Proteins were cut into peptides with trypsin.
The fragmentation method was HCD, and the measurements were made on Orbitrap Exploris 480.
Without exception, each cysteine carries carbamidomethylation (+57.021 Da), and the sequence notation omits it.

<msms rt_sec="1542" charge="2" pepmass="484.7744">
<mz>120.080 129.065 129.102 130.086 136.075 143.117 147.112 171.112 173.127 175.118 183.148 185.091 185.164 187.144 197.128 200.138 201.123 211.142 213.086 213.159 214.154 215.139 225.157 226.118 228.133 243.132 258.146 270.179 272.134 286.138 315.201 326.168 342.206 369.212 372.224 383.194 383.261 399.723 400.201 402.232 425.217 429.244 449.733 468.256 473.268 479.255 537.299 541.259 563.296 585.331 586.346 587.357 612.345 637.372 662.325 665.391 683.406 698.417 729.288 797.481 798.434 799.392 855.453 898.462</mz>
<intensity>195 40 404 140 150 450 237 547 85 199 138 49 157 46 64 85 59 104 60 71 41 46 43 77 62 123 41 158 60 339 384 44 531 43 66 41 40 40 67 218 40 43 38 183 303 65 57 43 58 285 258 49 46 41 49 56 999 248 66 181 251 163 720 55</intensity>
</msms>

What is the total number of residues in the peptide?
10 residues.

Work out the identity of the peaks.
129.10 y1-H2O | 130.09 y1-NH3 | 143.12 a2 | 147.11 y1 | 171.11 b2 | 183.15 PL-CO internal | 185.09 SP internal | 200.14 y2-H2O | 201.12 y2-NH3 | 211.14 PL internal | 213.09 DP internal | 228.13 y5-H2O^2 | 258.15 a3 | 286.14 b3 | 315.20 y3 | 326.17 DPL internal | 342.21 y7^2 | 369.21 PLAS internal | 383.19 b4 | 399.72 y8^2 | 402.23 y4 | 473.27 y5 | 537.30 PLASPA internal | 586.35 y6 | 665.39 y7-H2O | 683.41 y7 | 798.43 y8 | 855.45 y9

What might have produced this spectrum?
IGDPLASPAK
Certainty: 0.99

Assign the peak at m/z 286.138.
m/z 286.138: b3, the first 3 residues (IGD), charge 1+.

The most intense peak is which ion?
The annotation at m/z 683.406 is y7, which stands for the last 7 residues (PLASPAK), charge 1+.